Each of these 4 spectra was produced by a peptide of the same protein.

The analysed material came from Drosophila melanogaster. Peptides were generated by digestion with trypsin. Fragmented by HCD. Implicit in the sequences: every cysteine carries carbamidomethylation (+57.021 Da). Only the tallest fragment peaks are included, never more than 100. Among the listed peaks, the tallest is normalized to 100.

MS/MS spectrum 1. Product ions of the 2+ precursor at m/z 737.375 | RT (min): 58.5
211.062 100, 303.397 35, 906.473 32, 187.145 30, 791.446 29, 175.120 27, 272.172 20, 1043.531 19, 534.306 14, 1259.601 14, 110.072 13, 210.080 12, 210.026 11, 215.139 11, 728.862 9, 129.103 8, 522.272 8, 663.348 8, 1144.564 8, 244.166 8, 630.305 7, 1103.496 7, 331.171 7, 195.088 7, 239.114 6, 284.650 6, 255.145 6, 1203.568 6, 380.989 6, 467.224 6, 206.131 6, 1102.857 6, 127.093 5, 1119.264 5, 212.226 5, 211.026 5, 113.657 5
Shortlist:
#1 TLDTHDKEYVPR (confidence 0.99)
Peak identities: 175.120 = y1; 272.172 = y2; 534.306 = y4; 663.348 = y5; 791.446 = y6; 906.473 = y7; 1043.531 = y8; 522.272 = y8++; 1144.564 = y9; 1259.601 = y10; 630.305 = y10++; 215.139 = b2; 1103.496 = b9; 255.145 = y2-NH3; 187.145 = a2; 728.862 = p-NH3++; 239.114 = int. TH; 467.224 = int. LDTH; 110.072 = imm. H

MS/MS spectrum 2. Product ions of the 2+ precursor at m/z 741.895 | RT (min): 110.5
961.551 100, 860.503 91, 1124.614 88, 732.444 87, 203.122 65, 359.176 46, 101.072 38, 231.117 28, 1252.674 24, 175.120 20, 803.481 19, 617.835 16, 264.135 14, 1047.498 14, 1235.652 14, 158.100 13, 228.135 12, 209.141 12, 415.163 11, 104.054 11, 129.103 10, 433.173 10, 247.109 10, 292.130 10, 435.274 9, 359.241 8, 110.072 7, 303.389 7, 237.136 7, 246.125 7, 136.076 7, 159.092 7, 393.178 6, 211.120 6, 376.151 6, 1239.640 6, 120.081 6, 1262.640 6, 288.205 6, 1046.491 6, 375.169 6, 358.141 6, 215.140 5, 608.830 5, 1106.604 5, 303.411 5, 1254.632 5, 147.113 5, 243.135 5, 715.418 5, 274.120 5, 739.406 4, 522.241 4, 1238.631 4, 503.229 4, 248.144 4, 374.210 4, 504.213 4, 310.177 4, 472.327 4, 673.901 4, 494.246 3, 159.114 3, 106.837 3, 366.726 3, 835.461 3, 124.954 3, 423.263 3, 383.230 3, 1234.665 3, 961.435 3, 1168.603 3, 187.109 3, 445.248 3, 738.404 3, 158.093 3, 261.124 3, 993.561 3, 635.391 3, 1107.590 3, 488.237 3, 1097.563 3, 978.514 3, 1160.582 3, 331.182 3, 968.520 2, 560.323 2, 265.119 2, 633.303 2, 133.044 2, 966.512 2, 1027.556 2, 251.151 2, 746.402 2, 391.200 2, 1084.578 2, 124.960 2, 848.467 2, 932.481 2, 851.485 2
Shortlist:
#1 MVQYTGAPYLALR (confidence 0.99)
Peak identities: 175.120 = y1; 288.205 = y2; 359.241 = y3; 472.327 = y4; 635.391 = y5; 732.444 = y6; 366.726 = y6++; 803.481 = y7; 860.503 = y8; 961.551 = y9; 1124.614 = y10; 1252.674 = y11; 231.117 = b2; 359.176 = b3; 522.241 = b4; 158.093 = y1-NH3; 715.418 = y6-NH3; 1106.604 = y10-H2O; 1107.590 = y10-NH3; 1234.665 = y11-H2O; 1235.652 = y11-NH3; 617.835 = y11-H2O++; 203.122 = a2; 331.182 = a3; 494.246 = a4; 228.135 = int. VQ; 247.109 = int. YT-H2O; 261.124 = int. PY; 264.135 = int. QY-CO; 265.119 = int. YT; 292.130 = int. QY; 374.210 = int. PYL; 375.169 = int. QYT-H2O; 391.200 = int. VQY; 393.178 = int. QYT; 445.248 = int. APYL; 101.072 = imm. Q; 104.054 = imm. M; 136.076 = imm. Y

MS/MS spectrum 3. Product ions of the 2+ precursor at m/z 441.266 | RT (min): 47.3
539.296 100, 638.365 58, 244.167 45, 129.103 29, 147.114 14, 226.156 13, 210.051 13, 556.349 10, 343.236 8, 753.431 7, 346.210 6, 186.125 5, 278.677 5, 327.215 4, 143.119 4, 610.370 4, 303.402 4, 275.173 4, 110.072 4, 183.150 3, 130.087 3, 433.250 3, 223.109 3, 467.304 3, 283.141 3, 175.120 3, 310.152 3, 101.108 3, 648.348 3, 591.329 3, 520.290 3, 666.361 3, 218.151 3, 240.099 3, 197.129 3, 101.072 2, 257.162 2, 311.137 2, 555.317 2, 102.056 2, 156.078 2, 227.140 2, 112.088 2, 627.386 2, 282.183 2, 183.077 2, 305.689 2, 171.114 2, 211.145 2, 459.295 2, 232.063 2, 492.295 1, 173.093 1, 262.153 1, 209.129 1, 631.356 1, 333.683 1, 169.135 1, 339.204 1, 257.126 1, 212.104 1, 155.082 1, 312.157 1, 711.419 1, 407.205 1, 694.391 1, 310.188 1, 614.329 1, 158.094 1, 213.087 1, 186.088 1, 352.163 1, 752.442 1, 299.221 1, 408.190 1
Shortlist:
#1 AVRPDVPK (confidence 0.99)
Peak identities: 147.114 = y1; 244.167 = y2; 343.236 = y3; 555.317 = y5; 711.419 = y6; 171.114 = b2; 327.215 = b3; 539.296 = b5; 638.365 = b6; 129.103 = y1-H2O; 130.087 = y1-NH3; 226.156 = y2-H2O; 227.140 = y2-NH3; 694.391 = y6-NH3; 310.188 = b3-NH3; 143.119 = a2; 299.221 = a3; 610.370 = a6; 169.135 = int. VP-CO; 197.129 = int. VP; 213.087 = int. PD; 312.157 = int. PDV; 101.108 = imm. K; 112.088 = imm. R-NH3

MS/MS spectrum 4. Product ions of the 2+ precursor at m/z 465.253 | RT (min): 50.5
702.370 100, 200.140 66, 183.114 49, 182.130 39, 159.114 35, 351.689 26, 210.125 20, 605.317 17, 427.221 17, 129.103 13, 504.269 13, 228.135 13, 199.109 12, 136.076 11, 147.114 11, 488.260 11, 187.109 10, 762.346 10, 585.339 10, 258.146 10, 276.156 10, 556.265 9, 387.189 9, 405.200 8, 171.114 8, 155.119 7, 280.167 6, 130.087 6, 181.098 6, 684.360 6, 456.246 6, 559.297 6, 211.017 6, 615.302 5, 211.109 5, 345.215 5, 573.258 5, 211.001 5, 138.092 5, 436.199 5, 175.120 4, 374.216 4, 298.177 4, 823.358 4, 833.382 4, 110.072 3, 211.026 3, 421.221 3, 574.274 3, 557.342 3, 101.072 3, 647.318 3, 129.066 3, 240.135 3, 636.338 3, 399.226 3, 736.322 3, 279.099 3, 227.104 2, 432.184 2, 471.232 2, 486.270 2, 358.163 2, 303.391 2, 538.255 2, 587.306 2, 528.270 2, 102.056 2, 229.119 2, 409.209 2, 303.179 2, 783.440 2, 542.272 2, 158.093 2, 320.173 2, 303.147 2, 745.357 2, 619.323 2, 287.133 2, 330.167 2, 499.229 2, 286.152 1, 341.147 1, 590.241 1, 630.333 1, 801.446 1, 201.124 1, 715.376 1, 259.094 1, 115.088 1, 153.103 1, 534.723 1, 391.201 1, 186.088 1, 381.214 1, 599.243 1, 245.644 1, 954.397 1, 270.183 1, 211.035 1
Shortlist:
#1 QVPTVEEK (confidence 0.99)
Peak identities: 147.114 = y1; 276.156 = y2; 405.200 = y3; 504.269 = y4; 605.317 = y5; 702.370 = y6; 351.689 = y6++; 801.446 = y7; 228.135 = b2; 129.103 = y1-H2O; 130.087 = y1-NH3; 258.146 = y2-H2O; 387.189 = y3-H2O; 587.306 = y5-H2O; 684.360 = y6-H2O; 210.125 = b2-H2O; 211.109 = b2-NH3; 409.209 = b4-NH3; 636.338 = b6-H2O; 101.072 = a1; 200.140 = a2; 456.246 = p-H2O++; 171.114 = int. PT-CO; 181.098 = int. PT-H2O; 183.114 = int. TV-H2O; 199.109 = int. PT; 201.124 = int. TV; 229.119 = int. VE; 259.094 = int. EE; 280.167 = int. VPT-H2O; 298.177 = int. VPT; 330.167 = int. TVE; 358.163 = int. VEE; 427.221 = int. PTVE; 556.265 = int. PTVEE; 102.056 = imm. E
Apparently also in the isolation window: YRTPEDAANAQR, 3+, precursor 464.56. Ions: 175.120 = y1; 303.179 = y2; 320.173 = b2; 374.216 = y3; 421.221 = b3; 488.260 = y4; 559.297 = y5; 630.333 = y6; 647.318 = b5; 745.357 = y7; 762.346 = b6; 833.382 = b7

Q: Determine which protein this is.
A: GH05406p (mRpS30, Q9VXP3).

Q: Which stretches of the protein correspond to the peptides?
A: QVPTVEEK (60-67), MVQYTGAPYLALR (243-255), TLDTHDKEYVPR (527-538), AVRPDVPK (539-546).

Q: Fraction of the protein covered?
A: 7% (41 of 557 residues).